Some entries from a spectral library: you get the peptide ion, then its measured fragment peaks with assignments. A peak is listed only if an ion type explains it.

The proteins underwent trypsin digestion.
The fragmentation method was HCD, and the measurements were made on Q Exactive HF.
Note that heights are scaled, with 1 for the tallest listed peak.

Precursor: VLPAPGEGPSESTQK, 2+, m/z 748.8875
* 129.102 <0.19> <y1-H2O>
* 130.086 <0.04> <y1-NH3>
* 141.102 <0.18> <internal PA-CO>
* 147.113 <0.09> <y1>
* 155.081 <0.04> <internal PG>
* 169.097 <0.22> <internal PA>
* 185.165 <0.16> <a2>
* 213.160 <0.11> <b2>
* 226.118 <0.05> <internal APG>
* 257.162 <0.03> <y2-H2O>
* 282.181 <0.02> <internal LPA>
* 284.125 <0.08> <internal PGE>
* 310.212 <0.06> <b3>
* 341.145 <0.03> <internal PGEG>
* 452.213 <0.03> <internal PAPGE>
* 463.249 <0.04> <y4>
* 549.756 <0.04> <y11-H2O 2+>
* 558.762 <1.00> <y11 2+>
* 594.281 <0.09> <y12 2+>
* 633.803 <0.02> <y13-H2O 2+>
* 642.808 <0.23> <y13 2+>
* 699.350 <0.02> <y14 2+>
* 776.380 <0.07> <y7>
* 833.402 <0.16> <y8>
* 962.442 <0.04> <y9>
* 1019.465 <0.11> <y10>
* 1098.507 <0.03> <y11-H2O>
* 1116.516 <0.48> <y11>
* 1187.559 <0.05> <y12>
* 1284.610 <0.12> <y13>
Certainty: confident